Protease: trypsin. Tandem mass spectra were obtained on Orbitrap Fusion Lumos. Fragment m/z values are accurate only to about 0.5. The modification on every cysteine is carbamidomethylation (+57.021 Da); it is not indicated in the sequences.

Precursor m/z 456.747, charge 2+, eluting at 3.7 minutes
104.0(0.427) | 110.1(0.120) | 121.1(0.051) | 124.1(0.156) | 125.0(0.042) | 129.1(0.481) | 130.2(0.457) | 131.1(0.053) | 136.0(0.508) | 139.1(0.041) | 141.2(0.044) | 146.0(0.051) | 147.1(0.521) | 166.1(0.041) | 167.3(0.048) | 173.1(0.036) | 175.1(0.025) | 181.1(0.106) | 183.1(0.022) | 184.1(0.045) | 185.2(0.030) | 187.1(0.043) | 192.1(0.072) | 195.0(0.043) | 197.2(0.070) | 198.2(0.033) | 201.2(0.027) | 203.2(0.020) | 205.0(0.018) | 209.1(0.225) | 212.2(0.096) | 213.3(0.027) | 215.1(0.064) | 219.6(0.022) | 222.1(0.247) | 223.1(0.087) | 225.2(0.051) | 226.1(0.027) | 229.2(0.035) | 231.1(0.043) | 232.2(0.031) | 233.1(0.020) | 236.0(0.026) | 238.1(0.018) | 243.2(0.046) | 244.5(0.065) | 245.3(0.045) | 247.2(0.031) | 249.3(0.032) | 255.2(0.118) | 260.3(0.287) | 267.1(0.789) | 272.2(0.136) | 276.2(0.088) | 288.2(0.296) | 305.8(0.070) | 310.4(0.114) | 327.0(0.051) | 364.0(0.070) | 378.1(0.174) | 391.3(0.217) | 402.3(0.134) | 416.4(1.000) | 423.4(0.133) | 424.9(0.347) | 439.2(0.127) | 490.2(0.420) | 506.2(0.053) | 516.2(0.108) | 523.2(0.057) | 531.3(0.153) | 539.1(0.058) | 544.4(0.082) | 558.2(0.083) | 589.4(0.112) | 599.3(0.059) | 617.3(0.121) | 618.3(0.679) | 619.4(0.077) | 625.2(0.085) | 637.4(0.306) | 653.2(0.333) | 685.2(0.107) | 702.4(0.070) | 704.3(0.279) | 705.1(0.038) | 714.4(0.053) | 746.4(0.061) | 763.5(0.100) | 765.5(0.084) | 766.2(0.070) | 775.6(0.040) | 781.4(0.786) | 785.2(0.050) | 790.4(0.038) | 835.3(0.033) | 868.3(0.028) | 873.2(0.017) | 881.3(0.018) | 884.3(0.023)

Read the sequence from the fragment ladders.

Neutral mass 911.479 Da (precursor m/z 456.747, 2+).

Series: y; read from: C-terminus; start: water plus a proton (19.018):
y1 147.1: +128.1 = K/Q
y2 260.3: +113.2 = L/I
y3 423.4: +163.1 = Y
y5 637.4: +214.0 = tentatively D + V, or L/I + T, order unknown
y6 765.5: +128.1 = K/Q
Mass difference, last y ion to MH+: 147.0 = a mass that would fit F, or M(+15.99)

b ladder (N-terminus first), start = proton (1.007):
b2 276.2: +275.2 = tentatively C(+57.02) + D, or F + K/Q, or K/Q + M(+15.99), order unknown
b3 391.3: +115.1 = D
b4 490.2: +98.9 = V
b5 653.2: +163.0 = Y
Whole peptide (MH+, less water) minus the last b ion: 241.3 = tentatively K/Q + L/I, order unknown

So far the sequence reads (147.0 Da)(K/Q)DVYL(K/Q), with masses in place of the unread parts. Mass does not tell L from I, so L stands for either.

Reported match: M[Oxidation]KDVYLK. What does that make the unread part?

Gap 147.0 -> M[Oxidation] (147.035)
The peptide's calculated mass is 911.479 Da.

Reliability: 95%
Annotated peaks: 129.1 (y1-H2O), 136.0 (imm(Y)), 147.1 (y1), 243.2 (y2-NH3), 260.3 (y2), 276.2 (b2), 391.3 (b3), 423.4 (y3), 490.2 (b4), 637.4 (y5), 653.2 (b5), 765.5 (y6)